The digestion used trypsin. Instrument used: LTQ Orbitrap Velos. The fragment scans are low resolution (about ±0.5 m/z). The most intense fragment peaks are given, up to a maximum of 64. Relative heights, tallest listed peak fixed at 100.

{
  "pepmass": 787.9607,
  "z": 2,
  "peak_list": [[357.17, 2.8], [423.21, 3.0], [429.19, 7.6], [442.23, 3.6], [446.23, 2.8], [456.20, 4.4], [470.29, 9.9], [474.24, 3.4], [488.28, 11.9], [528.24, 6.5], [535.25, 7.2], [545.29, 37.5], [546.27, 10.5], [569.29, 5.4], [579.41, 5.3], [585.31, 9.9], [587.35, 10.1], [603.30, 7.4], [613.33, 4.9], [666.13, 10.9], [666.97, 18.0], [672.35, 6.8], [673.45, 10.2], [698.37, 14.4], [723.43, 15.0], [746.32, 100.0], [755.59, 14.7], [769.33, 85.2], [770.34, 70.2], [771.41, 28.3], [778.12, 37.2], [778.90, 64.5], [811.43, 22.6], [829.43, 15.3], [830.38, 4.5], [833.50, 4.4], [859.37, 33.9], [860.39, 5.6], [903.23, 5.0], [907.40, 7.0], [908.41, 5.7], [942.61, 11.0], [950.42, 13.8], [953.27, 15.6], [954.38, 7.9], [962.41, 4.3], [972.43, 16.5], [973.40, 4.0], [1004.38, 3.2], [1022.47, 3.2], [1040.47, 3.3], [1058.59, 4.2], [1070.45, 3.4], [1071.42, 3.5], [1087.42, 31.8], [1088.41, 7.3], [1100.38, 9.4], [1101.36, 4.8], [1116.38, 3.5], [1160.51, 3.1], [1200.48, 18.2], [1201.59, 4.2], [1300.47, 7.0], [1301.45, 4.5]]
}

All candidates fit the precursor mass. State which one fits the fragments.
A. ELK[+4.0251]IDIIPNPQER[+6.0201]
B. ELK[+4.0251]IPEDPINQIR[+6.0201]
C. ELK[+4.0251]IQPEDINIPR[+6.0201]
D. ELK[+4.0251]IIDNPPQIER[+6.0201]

ELK[+4.0251]IDIIPNPQER[+6.0201], candidate A.

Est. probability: 99%
Ions assigned: 746.32 -> y6; 778.90 -> prec-H2O++; 859.37 -> y7; 1087.42 -> y9; 811.43 -> b7-H2O; 1200.48 -> y10; 666.97 -> y11++; 972.43 -> y8; 829.43 -> b7; 723.43 -> y12++; 698.37 -> b6-H2O; 488.28 -> b4; 585.31 -> b5-H2O; 470.29 -> b4-H2O; 603.30 -> b5; 1088.41 -> y9 isotope; 535.25 -> y4; 860.39 -> y7 isotope; 830.38 -> b7 isotope; 1201.59 -> y10 isotope; 973.40 -> y8 isotope; 1070.45 -> y9-NH3; 1040.47 -> b9; 1022.47 -> b9-H2O; 357.17 -> b3-H2O